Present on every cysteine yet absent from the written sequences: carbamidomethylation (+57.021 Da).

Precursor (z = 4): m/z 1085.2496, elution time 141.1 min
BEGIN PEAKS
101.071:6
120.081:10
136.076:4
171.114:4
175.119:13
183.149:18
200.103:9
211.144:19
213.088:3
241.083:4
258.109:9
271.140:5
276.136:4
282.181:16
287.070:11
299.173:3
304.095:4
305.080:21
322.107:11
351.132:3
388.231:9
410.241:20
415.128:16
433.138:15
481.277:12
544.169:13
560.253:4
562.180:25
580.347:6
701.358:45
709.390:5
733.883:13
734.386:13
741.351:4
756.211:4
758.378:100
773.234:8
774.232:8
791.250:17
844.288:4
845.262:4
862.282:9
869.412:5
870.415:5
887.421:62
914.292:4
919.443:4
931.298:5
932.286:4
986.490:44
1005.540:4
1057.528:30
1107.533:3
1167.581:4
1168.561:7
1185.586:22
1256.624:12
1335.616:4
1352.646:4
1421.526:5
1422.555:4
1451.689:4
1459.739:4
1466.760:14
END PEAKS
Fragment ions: 175.12 is y1 +R; 388.23 is y3 +NV; 701.36 is y6 +PSE; 758.38 is y7 +G; 887.42 is y8 +E; 986.49 is y9 +V; 1057.53 is y10 +A; 1185.59 is y11 +Q; 1256.62 is y12 +A; 1466.76 is y14 +PL; 733.88 is y14^2; 305.08 is b2 +[+27.9949]-EM[+15.9949]; 433.14 is b3 +Q; 562.18 is b4 +E; 791.25 is b6 +ND; 862.28 is b7 +A; 1421.53 is b12; 741.35 is y7-NH3; 869.41 is y8-H2O; 1167.58 is y11-H2O; 1168.56 is y11-NH3; 241.08 is b2-CH4SO; 287.07 is b2-H2O; 415.13 is b3-H2O; 544.17 is b4-H2O; 773.23 is b6-H2O; 845.26 is b7-NH3; 932.29 is b8-NH3; 171.11 is internal AV; 183.15 is internal PL-CO; 200.10 is internal AQ; 211.14 is internal PL; 258.11 is internal QE; 271.14 is internal AQA; 276.14 is internal FQ; 282.18 is internal PLA; 299.17 is internal QAV; 410.24 is internal PLAQ; 481.28 is internal PLAQA; 580.35 is internal PLAQAV; 101.07 is imm. Q; 120.08 is imm. F; 136.08 is imm. Y; 734.39 is y14^2 M+1; 774.23 is b6-H2O M+1; 870.42 is y8-H2O M+1
First choice: [+27.9949]-EM[+15.9949]QENDASMQNVVFDYLHATAFQGTPLAQAVEGPSENVR
Probability correct: 35%
Alternative assignments: none

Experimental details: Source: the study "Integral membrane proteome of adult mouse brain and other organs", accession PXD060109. Taxonomy: Mus musculus. Sample conditions: genotype: wild type; material: skeletal muscle; extract: integral membrane fraction (carbonate-extracted); time: adult. The peptides come from proteins digested with trypsin.